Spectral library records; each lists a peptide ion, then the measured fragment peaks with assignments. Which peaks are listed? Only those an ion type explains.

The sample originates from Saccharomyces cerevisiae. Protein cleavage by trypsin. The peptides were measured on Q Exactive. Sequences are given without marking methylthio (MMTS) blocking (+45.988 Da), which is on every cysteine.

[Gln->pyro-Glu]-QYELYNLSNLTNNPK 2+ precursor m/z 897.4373
129.102   4 y1-H2O; 136.075   20 Imm-Y;
147.112   6 y1; 215.138   6 LT internal;
243.133   8 EL internal; 244.165   27 y2;
247.107   20 a2; 275.101   41 b2;
278.113   15 YN internal; 358.207   16 y3;
376.150   7 a3; 391.195   7 LYN internal;
404.144   100 b3; 455.223   5 y4-NH3;
472.250   19 y4; 489.233   18 a4;
517.226   53 b4; 573.297   32 y5;
680.288   13 b5; 686.381   8 y6;
800.422   16 y7; 870.434   7 y8-NH3;
887.455   63 y8; 907.417   17 b7;
1000.542   28 y9; 1097.562   14 y10-NH3;
1114.582   47 y10; 1277.635   30 y11
Confidence in the match: 99%

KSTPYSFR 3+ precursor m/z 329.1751
70.066   52 Imm-P; 74.061   3 Imm-T;
84.081   60 Imm-K-NH3; 112.087   3 Imm-R-NH3;
120.081   10 Imm-F; 136.075   100 Imm-Y;
158.092   6 y1-NH3; 175.118   39 y1;
317.181   10 b3; 322.187   18 y2;
396.223   5 b4-H2O; 409.218   50 y3;
414.234   6 b4; 572.281   6 y4
Confidence in the match: 99%

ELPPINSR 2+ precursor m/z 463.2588
70.065   60 Imm-P; 84.045   6 Imm-E-H2O;
86.097   100 Imm-L/I; 102.055   6 a1;
175.118   9 y1; 215.138   28 a2;
225.122   5 b2-H2O; 243.132   3 b2;
293.668   12 y5^2; 342.194   72 y6^2;
376.192   3 y3; 489.274   2 y4;
586.328   46 y5; 683.382   26 y6
Confidence in the match: 95%

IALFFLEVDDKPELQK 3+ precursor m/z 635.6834
147.112   31 y1; 157.133   67 a2;
185.128   100 b2; 258.143   14 y2-NH3;
298.212   16 b3; 332.195   21 ALF internal;
388.256   8 y3; 390.202   7 FLE internal;
408.227   33 LFF internal; 600.809   8 y10^2;
614.350   68 y5; 657.351   17 y11^2;
730.883   20 y12^2; 742.446   26 y6;
804.409   15 y13^2; 857.467   19 y7;
972.498   45 y8; 1071.570   41 y9;
1182.605   9 y10-H2O; 1200.607   44 y10;
1313.698   29 y11; 1460.756   7 y12
Confidence in the match: 99%